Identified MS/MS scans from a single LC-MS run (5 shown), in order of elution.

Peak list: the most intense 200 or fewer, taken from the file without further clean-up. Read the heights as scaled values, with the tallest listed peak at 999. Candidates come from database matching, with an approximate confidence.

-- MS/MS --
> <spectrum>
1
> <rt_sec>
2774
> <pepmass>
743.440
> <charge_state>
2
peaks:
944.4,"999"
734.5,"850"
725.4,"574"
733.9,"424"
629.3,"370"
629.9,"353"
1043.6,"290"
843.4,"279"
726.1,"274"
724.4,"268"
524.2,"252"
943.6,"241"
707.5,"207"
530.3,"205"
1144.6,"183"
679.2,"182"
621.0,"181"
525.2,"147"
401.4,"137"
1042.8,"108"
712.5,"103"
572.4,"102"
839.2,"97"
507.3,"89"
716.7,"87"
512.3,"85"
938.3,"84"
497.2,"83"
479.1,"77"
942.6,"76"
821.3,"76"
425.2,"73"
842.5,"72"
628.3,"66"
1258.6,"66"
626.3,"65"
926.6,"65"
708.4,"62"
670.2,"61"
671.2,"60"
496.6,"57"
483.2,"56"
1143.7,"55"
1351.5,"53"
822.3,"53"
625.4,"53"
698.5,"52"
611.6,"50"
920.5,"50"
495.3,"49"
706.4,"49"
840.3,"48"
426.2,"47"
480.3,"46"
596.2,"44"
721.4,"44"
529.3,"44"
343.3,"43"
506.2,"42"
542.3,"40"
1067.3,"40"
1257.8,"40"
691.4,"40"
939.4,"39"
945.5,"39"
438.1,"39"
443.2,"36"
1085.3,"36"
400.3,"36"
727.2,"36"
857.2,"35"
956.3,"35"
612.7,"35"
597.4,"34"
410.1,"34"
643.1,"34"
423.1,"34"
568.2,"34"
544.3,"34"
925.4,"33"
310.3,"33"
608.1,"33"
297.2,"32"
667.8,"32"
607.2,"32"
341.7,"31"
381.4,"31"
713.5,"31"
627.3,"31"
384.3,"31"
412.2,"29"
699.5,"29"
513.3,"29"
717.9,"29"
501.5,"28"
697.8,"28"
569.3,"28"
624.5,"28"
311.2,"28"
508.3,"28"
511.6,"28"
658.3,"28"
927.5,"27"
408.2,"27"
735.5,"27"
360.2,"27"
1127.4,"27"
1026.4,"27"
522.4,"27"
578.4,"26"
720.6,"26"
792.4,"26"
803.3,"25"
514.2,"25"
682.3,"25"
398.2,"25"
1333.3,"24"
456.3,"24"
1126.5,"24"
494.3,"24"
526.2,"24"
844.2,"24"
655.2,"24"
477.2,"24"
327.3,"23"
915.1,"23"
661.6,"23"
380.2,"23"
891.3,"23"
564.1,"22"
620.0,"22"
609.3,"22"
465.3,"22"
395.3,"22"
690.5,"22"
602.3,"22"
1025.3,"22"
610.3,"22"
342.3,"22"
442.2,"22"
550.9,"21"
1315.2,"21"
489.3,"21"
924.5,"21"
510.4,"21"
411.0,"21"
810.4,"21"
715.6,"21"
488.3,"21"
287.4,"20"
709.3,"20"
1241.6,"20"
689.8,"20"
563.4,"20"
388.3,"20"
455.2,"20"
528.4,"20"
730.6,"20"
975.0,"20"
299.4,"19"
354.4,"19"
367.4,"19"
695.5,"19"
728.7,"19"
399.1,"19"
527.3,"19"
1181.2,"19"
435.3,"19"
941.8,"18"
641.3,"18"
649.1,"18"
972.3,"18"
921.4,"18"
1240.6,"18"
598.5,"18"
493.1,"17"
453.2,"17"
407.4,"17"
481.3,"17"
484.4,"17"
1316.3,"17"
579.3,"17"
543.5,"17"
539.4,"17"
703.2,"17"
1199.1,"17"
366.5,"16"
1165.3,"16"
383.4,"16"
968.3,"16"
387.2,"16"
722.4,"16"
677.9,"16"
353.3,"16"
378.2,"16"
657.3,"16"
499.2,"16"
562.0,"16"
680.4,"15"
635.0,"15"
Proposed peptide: AGVNTVTTLVENK(+6)K(+6)
Match confidence: confident, 99%
Also possible: none close
Matched intensity: 43%
Order not shown by the fragments: A1-G2, T8-L9, E11-K14
Fragment assignments: [(425.2, "b5-H2O"), (443.2, "b5"), (512.3, "y4-H2O"), (524.2, "b6-H2O"), (530.3, "y4"), (542.3, "b6"), (621.0, "y11-H2O^2"), (629.3, "y5"), (629.9, "y11^2"), (679.2, "y12^2"), (724.4, "y6-H2O"), (725.4, "y6-NH3"), (734.5, "precursor-H2O^2"), (843.4, "y7"), (944.4, "y8"), (945.5, "y8 isotope"), (1043.6, "y9"), (1144.6, "y10"), (1258.6, "y11")]

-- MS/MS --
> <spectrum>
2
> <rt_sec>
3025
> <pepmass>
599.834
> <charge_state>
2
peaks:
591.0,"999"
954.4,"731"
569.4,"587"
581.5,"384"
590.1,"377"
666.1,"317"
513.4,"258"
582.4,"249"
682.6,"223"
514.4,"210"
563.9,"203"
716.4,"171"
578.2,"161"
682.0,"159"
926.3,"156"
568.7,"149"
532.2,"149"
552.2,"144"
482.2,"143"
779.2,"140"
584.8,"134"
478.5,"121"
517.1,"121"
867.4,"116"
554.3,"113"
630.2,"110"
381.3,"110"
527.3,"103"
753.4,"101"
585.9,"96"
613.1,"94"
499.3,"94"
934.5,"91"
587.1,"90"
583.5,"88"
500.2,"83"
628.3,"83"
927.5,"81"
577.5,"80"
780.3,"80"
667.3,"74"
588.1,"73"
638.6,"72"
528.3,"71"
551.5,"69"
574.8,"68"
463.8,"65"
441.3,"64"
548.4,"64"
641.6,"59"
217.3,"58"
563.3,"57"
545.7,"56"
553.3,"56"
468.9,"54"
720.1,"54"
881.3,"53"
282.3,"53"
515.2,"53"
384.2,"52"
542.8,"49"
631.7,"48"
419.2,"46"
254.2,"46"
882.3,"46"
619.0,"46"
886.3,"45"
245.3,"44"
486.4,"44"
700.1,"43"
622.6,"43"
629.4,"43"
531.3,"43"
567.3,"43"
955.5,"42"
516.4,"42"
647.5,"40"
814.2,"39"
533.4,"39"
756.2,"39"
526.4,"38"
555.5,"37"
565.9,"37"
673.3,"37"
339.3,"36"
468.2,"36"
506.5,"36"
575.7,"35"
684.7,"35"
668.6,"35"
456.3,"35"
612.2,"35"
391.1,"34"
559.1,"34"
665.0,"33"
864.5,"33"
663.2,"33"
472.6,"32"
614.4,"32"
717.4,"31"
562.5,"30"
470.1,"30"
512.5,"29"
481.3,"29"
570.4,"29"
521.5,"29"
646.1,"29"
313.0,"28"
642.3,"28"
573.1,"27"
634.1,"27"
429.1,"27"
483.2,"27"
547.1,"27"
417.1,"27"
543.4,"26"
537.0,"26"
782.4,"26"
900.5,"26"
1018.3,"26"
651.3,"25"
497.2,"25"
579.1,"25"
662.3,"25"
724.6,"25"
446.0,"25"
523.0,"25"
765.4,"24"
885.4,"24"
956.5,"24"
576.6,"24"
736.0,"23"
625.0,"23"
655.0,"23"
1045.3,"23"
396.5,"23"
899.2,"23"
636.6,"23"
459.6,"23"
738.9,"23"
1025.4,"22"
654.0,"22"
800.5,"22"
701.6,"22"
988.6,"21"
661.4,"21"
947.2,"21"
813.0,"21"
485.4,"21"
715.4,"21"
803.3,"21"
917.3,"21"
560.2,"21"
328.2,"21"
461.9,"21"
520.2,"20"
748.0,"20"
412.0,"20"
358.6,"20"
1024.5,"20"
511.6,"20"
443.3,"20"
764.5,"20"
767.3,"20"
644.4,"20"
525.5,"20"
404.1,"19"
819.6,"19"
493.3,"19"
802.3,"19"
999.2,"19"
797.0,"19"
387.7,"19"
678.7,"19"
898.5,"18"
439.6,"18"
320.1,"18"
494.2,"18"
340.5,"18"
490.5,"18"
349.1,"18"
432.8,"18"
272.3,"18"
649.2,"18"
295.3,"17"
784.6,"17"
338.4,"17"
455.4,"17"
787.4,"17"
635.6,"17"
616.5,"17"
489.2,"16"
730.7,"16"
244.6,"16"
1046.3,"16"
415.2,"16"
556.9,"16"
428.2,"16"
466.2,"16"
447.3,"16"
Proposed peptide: LMSNALSTVTR(+6)
Match confidence: confident, 99%
Also possible: none close
Matched intensity: 28%
From protein: Mitochondrial carrier homolog 1 (Mtch1, Q791T5)
Order not shown by the fragments: L1-M2, T10-R11
Fragment assignments: [(381.3, "y3"), (429.1, "b4-NH3"), (446.0, "b4"), (482.2, "y4"), (483.2, "y4 isotope"), (499.3, "b5-H2O"), (517.1, "b5"), (552.2, "y5-NH3"), (553.3, "y5-NH3 isotope"), (569.4, "y5"), (570.4, "y5 isotope"), (591.0, "precursor-H2O^2"), (612.2, "b6-H2O"), (613.1, "b6-NH3"), (630.2, "b6"), (753.4, "y7"), (867.4, "y8"), (917.3, "b9"), (954.4, "y9"), (955.5, "y9 isotope")]

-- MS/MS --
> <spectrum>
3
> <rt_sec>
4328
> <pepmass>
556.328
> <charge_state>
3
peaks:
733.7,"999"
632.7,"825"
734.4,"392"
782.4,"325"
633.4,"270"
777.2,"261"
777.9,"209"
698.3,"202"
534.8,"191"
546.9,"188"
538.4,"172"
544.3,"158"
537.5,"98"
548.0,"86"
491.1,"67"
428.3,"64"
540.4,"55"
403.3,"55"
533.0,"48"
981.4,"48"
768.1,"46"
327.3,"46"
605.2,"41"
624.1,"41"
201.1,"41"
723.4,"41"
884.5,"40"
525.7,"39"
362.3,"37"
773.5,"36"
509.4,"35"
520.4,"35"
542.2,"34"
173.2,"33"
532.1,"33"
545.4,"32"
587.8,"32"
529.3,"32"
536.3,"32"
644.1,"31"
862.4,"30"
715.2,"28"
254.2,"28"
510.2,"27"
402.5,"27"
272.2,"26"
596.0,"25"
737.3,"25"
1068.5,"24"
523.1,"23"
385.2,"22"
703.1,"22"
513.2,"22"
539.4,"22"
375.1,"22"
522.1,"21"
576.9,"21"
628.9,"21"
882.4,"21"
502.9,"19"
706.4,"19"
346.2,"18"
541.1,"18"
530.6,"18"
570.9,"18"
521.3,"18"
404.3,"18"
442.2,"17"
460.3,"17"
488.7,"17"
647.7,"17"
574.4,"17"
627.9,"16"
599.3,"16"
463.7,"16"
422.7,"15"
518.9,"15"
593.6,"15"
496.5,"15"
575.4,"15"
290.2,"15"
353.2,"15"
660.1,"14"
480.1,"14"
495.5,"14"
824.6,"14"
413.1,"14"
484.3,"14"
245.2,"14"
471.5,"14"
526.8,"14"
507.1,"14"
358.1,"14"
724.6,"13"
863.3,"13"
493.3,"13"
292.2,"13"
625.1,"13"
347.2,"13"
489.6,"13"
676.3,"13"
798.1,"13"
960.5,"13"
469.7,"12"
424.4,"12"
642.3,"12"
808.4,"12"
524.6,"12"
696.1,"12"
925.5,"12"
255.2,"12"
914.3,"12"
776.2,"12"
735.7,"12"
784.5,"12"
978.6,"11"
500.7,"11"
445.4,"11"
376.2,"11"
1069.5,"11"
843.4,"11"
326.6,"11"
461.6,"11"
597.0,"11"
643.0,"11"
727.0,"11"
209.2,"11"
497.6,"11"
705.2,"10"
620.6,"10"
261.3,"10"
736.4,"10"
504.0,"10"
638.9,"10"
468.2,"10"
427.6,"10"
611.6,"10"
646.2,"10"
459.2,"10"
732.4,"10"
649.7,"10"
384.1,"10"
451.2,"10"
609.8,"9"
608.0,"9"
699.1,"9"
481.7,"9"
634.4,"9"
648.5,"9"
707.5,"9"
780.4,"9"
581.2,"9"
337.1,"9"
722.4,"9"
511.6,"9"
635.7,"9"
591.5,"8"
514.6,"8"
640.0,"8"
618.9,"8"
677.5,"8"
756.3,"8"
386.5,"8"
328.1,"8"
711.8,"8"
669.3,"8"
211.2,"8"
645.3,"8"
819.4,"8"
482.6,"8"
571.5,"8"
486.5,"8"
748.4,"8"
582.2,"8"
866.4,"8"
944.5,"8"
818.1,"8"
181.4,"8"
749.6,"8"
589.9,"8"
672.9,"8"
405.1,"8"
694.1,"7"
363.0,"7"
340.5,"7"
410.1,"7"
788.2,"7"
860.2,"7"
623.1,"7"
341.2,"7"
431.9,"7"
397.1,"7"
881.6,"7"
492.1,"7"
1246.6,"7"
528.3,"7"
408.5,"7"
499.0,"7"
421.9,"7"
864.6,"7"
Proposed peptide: LSAMPVPFTPELK(+6)PK(+6)
Match confidence: confident, 99%
Also possible: none close
Matched intensity: 37%
From protein: High mobility group nucleosome-binding domain-containing protein 5 (Hmgn5, Q9JL35)
Order not shown by the fragments: P5-V6, P7-T9, P10-K15
Fragment assignments: [(173.2, "a2"), (201.1, "b2"), (254.2, "b3-H2O"), (272.2, "b3"), (362.3, "y6^2"), (385.2, "b4-H2O"), (403.3, "b4"), (404.3, "b4 isotope"), (534.8, "y9^2"), (632.7, "y11^2"), (698.3, "y12^2"), (723.4, "y6"), (733.7, "y13^2"), (777.2, "y14^2")]

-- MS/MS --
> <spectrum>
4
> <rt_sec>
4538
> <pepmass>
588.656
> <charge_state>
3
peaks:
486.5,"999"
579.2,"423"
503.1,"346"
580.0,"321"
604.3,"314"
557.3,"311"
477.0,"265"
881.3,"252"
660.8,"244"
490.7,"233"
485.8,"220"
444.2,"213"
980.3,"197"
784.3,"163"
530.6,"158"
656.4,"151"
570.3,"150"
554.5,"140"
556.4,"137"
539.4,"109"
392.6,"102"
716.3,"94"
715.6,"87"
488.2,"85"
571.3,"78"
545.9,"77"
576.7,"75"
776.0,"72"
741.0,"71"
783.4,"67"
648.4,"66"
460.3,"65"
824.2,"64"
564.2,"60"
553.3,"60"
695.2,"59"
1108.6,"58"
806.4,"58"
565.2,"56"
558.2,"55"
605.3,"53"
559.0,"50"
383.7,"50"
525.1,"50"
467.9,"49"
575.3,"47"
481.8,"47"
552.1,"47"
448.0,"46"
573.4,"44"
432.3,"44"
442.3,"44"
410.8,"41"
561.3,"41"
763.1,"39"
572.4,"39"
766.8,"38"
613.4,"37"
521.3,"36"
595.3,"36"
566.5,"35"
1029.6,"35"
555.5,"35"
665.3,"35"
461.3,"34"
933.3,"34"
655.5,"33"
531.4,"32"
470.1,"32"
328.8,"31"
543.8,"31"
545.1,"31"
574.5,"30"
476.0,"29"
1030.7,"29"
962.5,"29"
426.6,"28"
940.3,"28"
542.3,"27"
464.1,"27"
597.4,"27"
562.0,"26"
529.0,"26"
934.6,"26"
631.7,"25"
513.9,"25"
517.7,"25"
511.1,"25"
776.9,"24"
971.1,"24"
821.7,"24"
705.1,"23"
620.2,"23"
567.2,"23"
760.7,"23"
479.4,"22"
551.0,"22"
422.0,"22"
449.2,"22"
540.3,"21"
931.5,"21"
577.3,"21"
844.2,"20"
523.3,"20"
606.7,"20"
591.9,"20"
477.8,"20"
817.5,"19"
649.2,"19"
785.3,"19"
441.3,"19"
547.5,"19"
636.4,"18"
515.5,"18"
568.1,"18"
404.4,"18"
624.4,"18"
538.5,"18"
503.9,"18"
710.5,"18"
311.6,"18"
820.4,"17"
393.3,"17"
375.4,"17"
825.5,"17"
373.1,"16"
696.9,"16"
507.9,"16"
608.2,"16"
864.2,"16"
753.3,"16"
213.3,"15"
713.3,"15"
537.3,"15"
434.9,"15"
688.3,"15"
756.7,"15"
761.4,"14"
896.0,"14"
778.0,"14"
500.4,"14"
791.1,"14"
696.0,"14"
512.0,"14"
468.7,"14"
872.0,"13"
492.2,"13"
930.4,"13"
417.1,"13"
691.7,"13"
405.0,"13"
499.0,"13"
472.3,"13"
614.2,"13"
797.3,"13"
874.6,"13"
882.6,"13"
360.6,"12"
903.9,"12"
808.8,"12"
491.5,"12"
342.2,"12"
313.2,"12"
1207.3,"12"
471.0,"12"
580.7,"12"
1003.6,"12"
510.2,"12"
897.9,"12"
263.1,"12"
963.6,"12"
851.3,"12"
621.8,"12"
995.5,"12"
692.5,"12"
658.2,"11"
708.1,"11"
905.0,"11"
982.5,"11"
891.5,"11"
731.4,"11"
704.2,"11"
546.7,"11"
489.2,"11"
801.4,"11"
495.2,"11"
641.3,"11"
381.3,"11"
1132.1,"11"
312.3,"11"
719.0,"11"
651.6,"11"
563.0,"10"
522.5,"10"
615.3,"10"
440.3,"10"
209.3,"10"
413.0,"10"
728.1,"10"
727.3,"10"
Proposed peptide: IPTPLNTSGVQVIC(cam)MK(+6)
Match confidence: confident, 99%
Also possible: none close
Matched intensity: 24%
From protein: AP-2 complex subunit mu (Ap2m1, P84091)
Order not shown by the fragments: I1-G9, C14-K16
Fragment assignments: [(392.6, "y6^2"), (444.2, "y3"), (490.7, "b10^2"), (554.5, "b11^2"), (557.3, "y4"), (558.2, "y4 isotope"), (604.3, "b12^2"), (656.4, "y5"), (660.8, "b13^2"), (784.3, "y6"), (785.3, "y6 isotope"), (881.3, "b9"), (980.3, "b10"), (1108.6, "b11")]

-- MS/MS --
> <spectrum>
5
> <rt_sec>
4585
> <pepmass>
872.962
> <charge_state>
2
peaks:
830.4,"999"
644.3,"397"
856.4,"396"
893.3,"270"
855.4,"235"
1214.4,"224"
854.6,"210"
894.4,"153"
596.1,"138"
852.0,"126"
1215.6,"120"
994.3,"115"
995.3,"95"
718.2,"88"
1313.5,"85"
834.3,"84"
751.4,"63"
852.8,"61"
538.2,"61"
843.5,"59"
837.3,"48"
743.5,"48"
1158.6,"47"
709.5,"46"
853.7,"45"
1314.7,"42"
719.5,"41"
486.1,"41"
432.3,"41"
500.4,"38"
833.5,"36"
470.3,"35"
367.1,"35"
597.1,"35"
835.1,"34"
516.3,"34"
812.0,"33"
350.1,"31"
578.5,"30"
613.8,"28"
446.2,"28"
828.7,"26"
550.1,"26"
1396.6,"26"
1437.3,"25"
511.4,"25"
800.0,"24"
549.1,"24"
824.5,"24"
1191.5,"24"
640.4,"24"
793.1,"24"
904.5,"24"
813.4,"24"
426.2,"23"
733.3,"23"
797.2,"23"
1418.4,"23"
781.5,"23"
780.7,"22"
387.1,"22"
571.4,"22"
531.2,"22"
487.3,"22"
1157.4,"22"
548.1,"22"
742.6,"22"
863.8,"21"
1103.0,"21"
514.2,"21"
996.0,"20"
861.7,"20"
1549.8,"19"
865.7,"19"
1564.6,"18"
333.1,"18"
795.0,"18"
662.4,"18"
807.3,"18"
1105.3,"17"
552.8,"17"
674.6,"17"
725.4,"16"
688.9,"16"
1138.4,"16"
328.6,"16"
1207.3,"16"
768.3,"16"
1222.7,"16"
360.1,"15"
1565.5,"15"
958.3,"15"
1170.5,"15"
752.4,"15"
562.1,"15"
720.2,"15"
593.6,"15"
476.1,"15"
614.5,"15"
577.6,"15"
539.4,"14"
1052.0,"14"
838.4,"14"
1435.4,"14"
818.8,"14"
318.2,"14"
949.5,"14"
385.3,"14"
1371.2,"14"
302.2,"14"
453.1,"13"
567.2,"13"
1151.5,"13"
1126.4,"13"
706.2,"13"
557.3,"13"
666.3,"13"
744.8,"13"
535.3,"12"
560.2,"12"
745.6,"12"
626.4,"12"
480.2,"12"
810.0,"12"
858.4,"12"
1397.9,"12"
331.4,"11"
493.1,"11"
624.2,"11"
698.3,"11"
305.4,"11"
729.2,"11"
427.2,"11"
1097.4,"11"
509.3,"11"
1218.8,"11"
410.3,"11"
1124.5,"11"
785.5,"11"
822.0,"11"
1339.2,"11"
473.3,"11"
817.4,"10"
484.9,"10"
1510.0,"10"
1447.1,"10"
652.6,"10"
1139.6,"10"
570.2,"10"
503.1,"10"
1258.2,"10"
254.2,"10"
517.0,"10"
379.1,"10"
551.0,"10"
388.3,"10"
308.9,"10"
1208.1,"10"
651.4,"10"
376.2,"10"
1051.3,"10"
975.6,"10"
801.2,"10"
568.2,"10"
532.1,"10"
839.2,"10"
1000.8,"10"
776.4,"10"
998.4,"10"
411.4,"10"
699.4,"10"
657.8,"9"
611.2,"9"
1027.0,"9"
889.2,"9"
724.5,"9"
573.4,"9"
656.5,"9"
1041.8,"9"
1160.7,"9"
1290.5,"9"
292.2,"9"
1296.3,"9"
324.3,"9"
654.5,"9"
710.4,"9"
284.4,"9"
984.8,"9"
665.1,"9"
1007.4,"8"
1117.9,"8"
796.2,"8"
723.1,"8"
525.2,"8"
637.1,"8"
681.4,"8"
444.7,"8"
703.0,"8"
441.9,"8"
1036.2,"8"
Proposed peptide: AGGFVVGYTPSGNPIFR(+6)
Match confidence: confident, 99%
Also possible: none close
Matched intensity: 22%
From protein: Exportin-5 (Xpo5, Q924C1)
Order not shown by the fragments: G2-V5, P10-N13, P14-R17
Fragment assignments: [(531.2, "b6"), (532.1, "b6 isotope"), (538.2, "y4"), (539.4, "y4 isotope"), (733.3, "b8-H2O"), (751.4, "b8"), (752.4, "b8 isotope"), (834.3, "b9-H2O"), (835.1, "b9-H2O isotope"), (837.3, "y16^2"), (852.0, "b9"), (863.8, "precursor-H2O^2"), (893.3, "y8"), (894.4, "y8 isotope"), (994.3, "y9"), (1157.4, "y10"), (1214.4, "y11"), (1215.6, "y11 isotope"), (1313.5, "y12"), (1314.7, "y12 isotope")]

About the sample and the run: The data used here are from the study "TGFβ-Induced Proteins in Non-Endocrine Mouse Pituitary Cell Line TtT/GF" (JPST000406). Source organism: Mus musculus. The study asks which proteins are induced by TGFβ in the mouse pituitary cell line TtT/GF, which has folliculostellate and pericyte-like properties. SILAC was used: vehicle-treated cells in light medium were mixed with heavy-labelled cells treated with TGFβ or with the TGFβ receptor I inhibitor SB431542, in three experiments, with fractionated samples measured twice. The sample: strain: TtT/GF; material: cultured cells; silac mix: vehicle (light) and SB431542 TGFβ receptor I inhibitor (heavy); fraction: fraction 23. Proteolysis: trypsin. For these measurements the instrument was LTQ Orbitrap. Fragment m/z values are accurate only to about 0.5.